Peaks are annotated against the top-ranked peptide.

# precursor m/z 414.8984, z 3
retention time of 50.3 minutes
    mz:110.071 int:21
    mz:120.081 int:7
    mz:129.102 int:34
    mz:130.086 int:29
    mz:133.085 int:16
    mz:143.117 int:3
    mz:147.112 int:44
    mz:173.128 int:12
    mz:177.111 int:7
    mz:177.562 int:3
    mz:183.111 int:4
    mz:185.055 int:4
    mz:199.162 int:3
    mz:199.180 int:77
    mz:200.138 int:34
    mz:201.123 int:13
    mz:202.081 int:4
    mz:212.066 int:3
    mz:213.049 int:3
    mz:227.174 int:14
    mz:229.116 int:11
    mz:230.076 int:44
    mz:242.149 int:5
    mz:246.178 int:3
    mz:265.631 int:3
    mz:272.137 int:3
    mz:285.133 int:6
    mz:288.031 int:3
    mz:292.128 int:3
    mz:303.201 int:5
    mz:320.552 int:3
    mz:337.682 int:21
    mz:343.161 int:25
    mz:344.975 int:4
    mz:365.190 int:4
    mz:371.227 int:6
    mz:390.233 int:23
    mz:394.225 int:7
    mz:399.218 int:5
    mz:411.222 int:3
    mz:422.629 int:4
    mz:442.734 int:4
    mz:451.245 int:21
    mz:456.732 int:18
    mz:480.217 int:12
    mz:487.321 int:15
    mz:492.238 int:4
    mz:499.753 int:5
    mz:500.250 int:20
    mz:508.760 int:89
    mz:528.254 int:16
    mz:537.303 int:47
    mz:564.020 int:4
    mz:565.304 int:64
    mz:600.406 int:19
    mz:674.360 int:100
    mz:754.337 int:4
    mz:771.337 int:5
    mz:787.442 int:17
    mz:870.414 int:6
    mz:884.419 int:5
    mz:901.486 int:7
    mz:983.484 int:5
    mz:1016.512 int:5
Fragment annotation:
- y1, 147.11
- y2, 246.18
- y3, 303.20
- y4, 390.23
- y5, 537.30
- y6, 674.36
- y6++, 337.68
- y7, 787.44
- y7++, 394.23
- y8, 901.49
- y8++, 451.25
- y9, 1016.51
- y9++, 508.76
- y10++, 565.30
- b2, 227.17
- y1-H2O, 129.10
- y1-NH3, 130.09
- y8-NH3++, 442.73
- y9-H2O++, 499.75
- y9-NH3++, 500.25
- a2, 199.18
- int. LD-CO, 201.12
- int. DN-CO, 202.08
- int. LD, 229.12
- int. DN, 230.08
- int. HF, 285.13
- int. FSG, 292.13
- int. LDN, 343.16
- int. NIH, 365.19
- int. DNIH, 480.22
- imm. H, 110.07
- imm. F, 120.08
Candidate: LLDNIHFSGVK (confidence 0.99)
Elemental formula: C57H91N15O16
Precursor error: -2.8 ppm
Intensity explained: 77%
Bonds covered: 10 of 10
Protein: Interleukin-1 receptor type 1 (IL1R1, P14778)
Position in protein: 168-178
Taxon: Homo sapiens
Stretches of unproven order: none

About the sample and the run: The sample comes from Homo sapiens. Fragment ions were generated by HCD.